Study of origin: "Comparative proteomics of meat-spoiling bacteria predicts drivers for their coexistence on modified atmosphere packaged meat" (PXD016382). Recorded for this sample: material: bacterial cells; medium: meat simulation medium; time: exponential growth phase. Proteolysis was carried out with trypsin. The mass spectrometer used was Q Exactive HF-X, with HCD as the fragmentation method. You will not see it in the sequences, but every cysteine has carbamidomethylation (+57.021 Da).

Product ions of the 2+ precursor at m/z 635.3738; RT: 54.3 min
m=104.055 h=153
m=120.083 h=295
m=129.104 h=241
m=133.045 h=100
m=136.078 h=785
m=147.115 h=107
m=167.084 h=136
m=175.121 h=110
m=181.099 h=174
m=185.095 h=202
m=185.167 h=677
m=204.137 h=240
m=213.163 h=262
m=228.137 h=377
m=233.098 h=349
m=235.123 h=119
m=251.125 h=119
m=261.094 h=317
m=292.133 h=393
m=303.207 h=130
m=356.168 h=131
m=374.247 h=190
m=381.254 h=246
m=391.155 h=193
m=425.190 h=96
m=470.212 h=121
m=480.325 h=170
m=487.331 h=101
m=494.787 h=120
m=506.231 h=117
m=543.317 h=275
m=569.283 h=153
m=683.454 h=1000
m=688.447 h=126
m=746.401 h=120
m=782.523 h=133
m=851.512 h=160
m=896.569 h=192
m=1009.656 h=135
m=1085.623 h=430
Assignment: EMLNVPVIAVGK (near certain)
Cleavages seen: 9 of 11; From protein: NADH:flavin oxidoreductase/NADH oxidase (RAK27_05740, A0AAW9K340); Measured neutral mass: 1268.733 Da; Residues whose order the peaks leave open: E1-M2, P6-V7
Labelled peaks: 147.115 y1, 204.137 y2, 303.207 y3, 374.247 y4, 487.331 y5, 683.454 y7, 782.523 y8, 896.569 y9, 1009.656 y10, 261.094 b2, 129.104 y1-H2O, 356.168 b3-H2O, 470.212 b4-H2O, 569.283 b5-H2O, 233.098 a2, 228.137 internal-AVG, 381.254 internal-PVIA, 480.325 internal-PVIAV, 104.055 M immonium